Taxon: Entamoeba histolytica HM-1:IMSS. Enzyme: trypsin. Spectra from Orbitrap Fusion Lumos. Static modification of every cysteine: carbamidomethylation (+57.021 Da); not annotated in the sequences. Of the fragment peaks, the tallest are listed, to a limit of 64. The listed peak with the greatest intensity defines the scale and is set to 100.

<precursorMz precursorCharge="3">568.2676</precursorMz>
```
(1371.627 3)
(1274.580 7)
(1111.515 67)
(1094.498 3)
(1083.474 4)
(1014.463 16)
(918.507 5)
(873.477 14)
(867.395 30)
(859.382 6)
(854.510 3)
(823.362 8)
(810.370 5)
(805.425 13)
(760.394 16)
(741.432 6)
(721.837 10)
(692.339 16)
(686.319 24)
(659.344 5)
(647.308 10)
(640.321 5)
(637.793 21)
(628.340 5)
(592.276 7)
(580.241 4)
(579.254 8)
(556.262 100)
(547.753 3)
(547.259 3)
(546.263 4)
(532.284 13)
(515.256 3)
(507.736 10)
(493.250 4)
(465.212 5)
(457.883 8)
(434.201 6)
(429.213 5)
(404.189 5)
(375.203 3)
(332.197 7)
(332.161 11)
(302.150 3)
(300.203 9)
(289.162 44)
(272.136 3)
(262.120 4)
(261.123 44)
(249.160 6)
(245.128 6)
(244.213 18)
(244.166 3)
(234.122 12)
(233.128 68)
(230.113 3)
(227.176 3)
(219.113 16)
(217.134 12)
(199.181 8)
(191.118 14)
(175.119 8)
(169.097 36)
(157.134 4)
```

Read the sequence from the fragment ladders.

From precursor m/z 568.2676 and charge 3+, the neutral mass comes to 1701.781 Da.

Reading the y ions from the C-terminus, with water plus a proton (19.018) as the start:
y1 175.119: +156.101 = R
y2 289.162: +114.043 = N
y3 404.189: +115.027 = D
y4 532.284: +128.095 = K
y5 647.308: +115.024 = D
y6 810.370: +163.062 = Y
y7 867.395: +57.025 = G
y8 1014.463: +147.068 = F
y9 1111.515: +97.052 = P
y10 1274.580: +163.065 = Y
y11 1371.627: +97.047 = P
Mass difference, last y ion to MH+: 331.16 = an unresolved gap

b ions in order from the N-terminus, measured from a proton (1.007):
b2 261.123: +260.116 = a gap consistent with L/I + M(+15.99), or P + Y
b3 332.161: +71.038 = A
b4 429.213: +97.052 = P
b5 592.276: +163.063 = Y

That gives <gap 260.116>APYPFGYDKDNR; these steps do not settle the rest.

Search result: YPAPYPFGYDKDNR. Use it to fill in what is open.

260.116 Da is YP, whose residues add up to 260.116.
The peptide's calculated mass is 1701.779 Da.

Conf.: 0.99
Fragment assignments: 175.119 = y1 +R, 289.162 = y2 +N, 404.189 = y3 +D, 532.284 = y4 +K, 647.308 = y5 +D, 810.370 = y6 +Y, 867.395 = y7 +G, 434.201 = y7²⁺, 1014.463 = y8 +F, 507.736 = y8²⁺, 1111.515 = y9 +P, 556.262 = y9²⁺, 1274.580 = y10 +Y, 637.793 = y10²⁺, 1371.627 = y11 +P, 686.319 = y11²⁺, 457.883 = y11³⁺, 721.837 = y12²⁺ +A, 261.123 = b2 +YP, 332.161 = b3 +A, 429.213 = b4 +P, 592.276 = b5 +Y, 272.136 = y2-NH3, 515.256 = y4-NH3, 1094.498 = y9-NH3, 547.259 = y9-H2O²⁺, 547.753 = y9-NH3²⁺, 233.128 = a2, 169.097 = int PA, 217.134 = int PF-CO, 245.128 = int PF, 302.150 = int PFG, 465.212 = int YPFG, 580.241 = int PFGYD